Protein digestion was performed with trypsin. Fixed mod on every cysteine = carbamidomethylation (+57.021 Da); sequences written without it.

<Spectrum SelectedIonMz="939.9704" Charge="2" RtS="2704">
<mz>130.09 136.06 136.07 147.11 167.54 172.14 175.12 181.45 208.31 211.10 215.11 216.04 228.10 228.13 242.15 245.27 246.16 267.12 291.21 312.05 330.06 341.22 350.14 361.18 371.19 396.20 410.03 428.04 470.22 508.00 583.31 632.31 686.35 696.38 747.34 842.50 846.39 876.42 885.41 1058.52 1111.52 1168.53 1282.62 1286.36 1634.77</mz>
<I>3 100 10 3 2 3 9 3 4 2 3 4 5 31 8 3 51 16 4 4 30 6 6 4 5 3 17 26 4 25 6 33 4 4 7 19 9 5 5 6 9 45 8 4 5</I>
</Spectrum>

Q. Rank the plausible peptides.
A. VQLQELGHQVDAAEDAR (0.99)

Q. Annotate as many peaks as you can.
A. 175.12: y1 +R | 246.16: y2 +A | 361.18: y3 +D | 632.31: y6 +AAE | 747.34: y7 +D | 846.39: y8 +V | 1111.52: y10 +HQ | 1168.53: y11 +G | 228.13: b2 +VQ | 341.22: b3 +L | 1634.77: y15-17 | 211.10: b2-17 | 686.35: b13-18^2

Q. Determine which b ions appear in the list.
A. b2 and b3.

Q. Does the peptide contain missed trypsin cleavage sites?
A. None.

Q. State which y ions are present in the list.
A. y1, y2, y3, y6, y7, y8, y10 and y11.